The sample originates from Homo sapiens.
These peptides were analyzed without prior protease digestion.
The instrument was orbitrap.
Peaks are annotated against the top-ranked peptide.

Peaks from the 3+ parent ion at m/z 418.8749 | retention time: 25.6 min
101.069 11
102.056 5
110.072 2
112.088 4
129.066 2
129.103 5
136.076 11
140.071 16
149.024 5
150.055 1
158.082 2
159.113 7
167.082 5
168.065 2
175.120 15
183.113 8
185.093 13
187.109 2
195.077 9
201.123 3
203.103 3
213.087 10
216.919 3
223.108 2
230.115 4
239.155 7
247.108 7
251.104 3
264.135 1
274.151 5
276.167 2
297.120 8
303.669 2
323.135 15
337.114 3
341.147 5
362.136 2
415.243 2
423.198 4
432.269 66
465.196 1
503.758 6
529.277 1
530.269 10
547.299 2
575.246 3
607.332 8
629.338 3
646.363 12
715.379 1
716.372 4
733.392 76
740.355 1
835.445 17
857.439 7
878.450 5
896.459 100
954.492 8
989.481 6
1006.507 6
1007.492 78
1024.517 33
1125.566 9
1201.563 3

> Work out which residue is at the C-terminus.
Arginine (R).

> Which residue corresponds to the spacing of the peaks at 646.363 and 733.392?
A residue mass of 87.032, that of serine (S), matches the observed gap of 87.029.

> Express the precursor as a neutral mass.
1253.603 Da, which is the difference m/z − 1.00728 multiplied by 3.

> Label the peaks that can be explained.
896.459 y(7)
1007.492 y(8)-NH3
733.392 y(6)
432.269 y(3)
1024.517 y(8)
175.120 y(1)
646.363 y(5)
136.076 Imm-Y
530.269 y(4)-NH3
213.087 b(2)-H2O
1125.566 y(9)
159.113 internal SV-CO
503.758 y(8)-H2O 2+
1006.507 y(8)-H2O
878.450 y(7)-H2O
102.056 a(1)
274.151 y(4) 2+
341.147 b(3)-H2O
112.088 Imm-R-NH3
230.115 internal TQ
716.372 y(6)-NH3
629.338 y(5)-NH3
251.104 internal YS
203.103 a(2)
187.109 internal SV
547.299 y(4)
415.243 y(3)-NH3
223.108 internal YS-CO
465.196 internal YSVD
715.379 y(6)-H2O

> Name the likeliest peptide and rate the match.
ETQYSVDTRR
How sure: 0.99

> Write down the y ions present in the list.
y1, y3, y4, y5, y6, y7, y8 and y9.

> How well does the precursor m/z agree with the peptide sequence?
We calculate m/z 418.8740, so the error is +2.3 ppm.